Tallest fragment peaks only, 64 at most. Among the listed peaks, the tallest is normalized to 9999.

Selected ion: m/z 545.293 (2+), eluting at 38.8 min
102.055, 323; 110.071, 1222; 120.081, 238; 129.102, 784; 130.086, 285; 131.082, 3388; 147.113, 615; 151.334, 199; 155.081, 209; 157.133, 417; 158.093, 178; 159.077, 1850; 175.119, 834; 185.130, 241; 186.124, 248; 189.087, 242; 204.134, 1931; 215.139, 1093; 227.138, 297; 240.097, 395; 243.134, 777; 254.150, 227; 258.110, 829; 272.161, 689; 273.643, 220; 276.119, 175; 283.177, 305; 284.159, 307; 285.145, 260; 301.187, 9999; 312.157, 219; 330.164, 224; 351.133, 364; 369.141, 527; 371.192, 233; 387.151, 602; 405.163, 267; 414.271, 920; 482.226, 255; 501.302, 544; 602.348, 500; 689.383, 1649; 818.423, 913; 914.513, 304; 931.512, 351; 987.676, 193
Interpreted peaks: 301.187 -> y3 | 131.082 -> a2 | 204.134 -> y2 | 159.077 -> b2 | 689.383 -> y7 | 215.139 -> internal LE-CO | 414.271 -> y4 | 818.423 -> y8 | 258.110 -> internal STS-H2O | 129.102 -> y1-H2O | 243.134 -> internal LE | 272.161 -> b3 | 147.113 -> y1 | 501.302 -> y5 | 602.348 -> y6 | 157.133 -> internal AL-CO | 931.512 -> y9 | 102.055 -> Imm-E | 284.159 -> y3-NH3 | 283.177 -> y3-H2O | 130.086 -> y1-NH3 | 405.163 -> internal ESTS | 186.124 -> y2-H2O | 189.087 -> internal ST | 185.130 -> internal AL | 254.150 -> b3-H2O | 330.164 -> internal LES | 312.157 -> internal LES-H2O | 155.081 -> internal PG | 276.119 -> internal STS
Possible sequences:
1. SALESTSLPGK [99%]
Matched intensity: 83%
Cleavages seen: 9 of 10
Observed mass: 1088.571 Da
Residues whose order the peaks leave open: S1-A2

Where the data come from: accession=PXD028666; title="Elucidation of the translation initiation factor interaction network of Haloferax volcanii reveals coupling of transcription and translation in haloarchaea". Organism(s): Haloferax volcanii. Recorded for this sample: material: cytoplasmic extract, nickel affinity eluate; extract: His6-tag co-affinity isolation, tryptic digest. Cleavage enzyme: trypsin. Instrument and fragmentation method: LTQ Orbitrap Velos, HCD.